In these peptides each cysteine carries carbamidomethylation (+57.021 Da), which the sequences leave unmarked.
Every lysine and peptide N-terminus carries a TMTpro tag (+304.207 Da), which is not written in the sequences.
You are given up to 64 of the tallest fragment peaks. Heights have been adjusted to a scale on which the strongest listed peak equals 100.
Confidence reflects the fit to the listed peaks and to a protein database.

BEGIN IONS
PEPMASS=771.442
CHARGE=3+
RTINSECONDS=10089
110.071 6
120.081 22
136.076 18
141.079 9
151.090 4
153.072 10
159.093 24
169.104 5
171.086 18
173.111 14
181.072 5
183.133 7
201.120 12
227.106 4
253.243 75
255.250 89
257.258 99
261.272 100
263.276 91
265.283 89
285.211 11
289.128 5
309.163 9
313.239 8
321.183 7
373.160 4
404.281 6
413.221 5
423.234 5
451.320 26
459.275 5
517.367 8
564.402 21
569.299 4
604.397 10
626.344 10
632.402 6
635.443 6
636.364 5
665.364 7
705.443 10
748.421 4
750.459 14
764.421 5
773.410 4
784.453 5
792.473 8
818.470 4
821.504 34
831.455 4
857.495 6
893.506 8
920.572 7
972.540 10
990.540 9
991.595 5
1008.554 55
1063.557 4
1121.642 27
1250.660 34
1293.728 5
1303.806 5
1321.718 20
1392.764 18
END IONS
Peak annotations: 451.320 (y1), 564.402 (y2), 635.443 (y3), 750.459 (y4), 821.504 (y5), 920.572 (y6), 991.595 (y7), 404.281 (b1), 517.367 (b2), 604.397 (b3), 705.443 (b4), 792.473 (b5), 1008.554 (b7), 1121.642 (b8), 1250.660 (b9), 1321.718 (b10), 1392.764 (b11), 990.540 (b7-H2O), 1293.728 (a10)
Candidate: VLSTSTDLEAAVADALK
Chance of being right: 0.99
Calculated mass: 2311.3132 Da
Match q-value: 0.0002
Observed mass: 2311.304 Da

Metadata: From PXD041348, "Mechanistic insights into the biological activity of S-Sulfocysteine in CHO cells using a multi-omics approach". Sample species: Cricetulus griseus. Recorded for this sample: run type: fraction series; strain: CHO-K1 GS; material: cells; extract: tryptic peptides, high pH reversed-phase fraction; fraction: fraction 3. Proteins were digested with trypsin. Analysis was carried out on timsTOF Pro.